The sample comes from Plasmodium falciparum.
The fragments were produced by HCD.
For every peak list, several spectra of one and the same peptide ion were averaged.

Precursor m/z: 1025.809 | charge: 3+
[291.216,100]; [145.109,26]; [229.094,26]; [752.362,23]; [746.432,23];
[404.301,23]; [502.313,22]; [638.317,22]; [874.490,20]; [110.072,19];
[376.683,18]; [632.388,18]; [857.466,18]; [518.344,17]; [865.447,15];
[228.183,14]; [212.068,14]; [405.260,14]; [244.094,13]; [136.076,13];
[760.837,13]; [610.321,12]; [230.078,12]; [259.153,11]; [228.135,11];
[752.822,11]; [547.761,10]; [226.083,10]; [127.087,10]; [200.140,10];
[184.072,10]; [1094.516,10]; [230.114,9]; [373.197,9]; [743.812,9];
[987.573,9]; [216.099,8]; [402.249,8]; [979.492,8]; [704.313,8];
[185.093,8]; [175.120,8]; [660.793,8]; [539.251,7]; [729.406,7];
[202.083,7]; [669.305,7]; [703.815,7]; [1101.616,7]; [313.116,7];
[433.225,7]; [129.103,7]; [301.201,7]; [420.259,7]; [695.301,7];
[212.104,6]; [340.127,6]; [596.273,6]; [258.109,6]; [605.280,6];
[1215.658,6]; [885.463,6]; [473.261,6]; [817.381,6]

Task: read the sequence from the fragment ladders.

A neutral mass of 3074.405 Da follows from the precursor at m/z 1025.809 with charge 3+.

y ions: C-terminus first, starting mass water plus a proton (19.018):
y1 291.216: +272.198 = K(+144.10)
y2 404.301: +113.085 = L/I
y3 518.344: +114.043 = N
y4 632.388: +114.044 = N
y5 746.432: +114.044 = N
y6 874.490: +128.058 = Q
y7 987.573: +113.083 = L/I
y8 1101.616: +114.043 = N
y9 1215.658: +114.042 = N
Going from the last y ion to the whole peptide (MH+): 1859.75 = residues left unassigned

b series (read from the N-terminus; start 1.007, a proton):
b1 259.153: +258.146 = N with the terminal +144.10
b2 373.197: +114.044 = N
b4 638.317: +265.120 = tentatively H + Q, order unknown
b5 752.362: +114.045 = N
b6 865.447: +113.085 = L/I
b7 979.492: +114.045 = N
b8 1094.516: +115.024 = D

From b 1094.516, y 1215.658 and the neutral mass: 766.25 = residues left unassigned

Sequence with mass gaps: [+144.1021]-NN<265.120>NLND<766.25>NNLQNNNLK[+144.1021]. Each L may be isoleucine.

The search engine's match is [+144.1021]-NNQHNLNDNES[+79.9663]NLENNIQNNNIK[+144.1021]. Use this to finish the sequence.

Gap 265.120 -> QH (265.117)
Gap 766.25 -> NES[+79.9663]NLE (766.253)
The whole peptide comes to 3074.405 Da, against 3074.405 measured.

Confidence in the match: very high, 99%
Annotation:
| m/z | ion |
|---|---|
| 110.07 | immonium H |
| 145.11 | tag ion |
| 200.14 | int. NL-CO |
| 202.08 | int. ND-CO |
| 216.10 | int. NE-CO |
| 226.08 | int. NE-H2O |
| 228.14 | int. NL |
| 229.09 | int. NN |
| 230.08 | int. ND |
| 244.09 | int. NE |
| 259.15 | b1 |
| 291.22 | y1 |
| 373.20 | b2 |
| 376.68 | b5++ |
| 404.30 | y2 |
| 433.23 | b6++ |
| 473.26 | a3 |
| 518.34 | y3 |
| 539.25 | b8-NH3++ |
| 547.76 | b8++ |
| 596.27 | b9-NH3++ |
| 610.32 | a4 |
| 632.39 | y4 |
| 638.32 | b4 |
| 660.79 | b10-NH3++ |
| 669.31 | b10++ |
| 703.82 | b11-H3PO4++ |
| 704.31 | b11-H3PO4++ isotope |
| 746.43 | y5 |
| 752.36 | b5 |
| 760.84 | b12-H3PO4++ |
| 817.38 | b13-H3PO4++ |
| 857.47 | y6-NH3 |
| 865.45 | b6 |
| 874.49 | y6 |
| 979.49 | b7 |
| 987.57 | y7 |
| 1094.52 | b8 |
| 1101.62 | y8 |
| 1215.66 | y9 |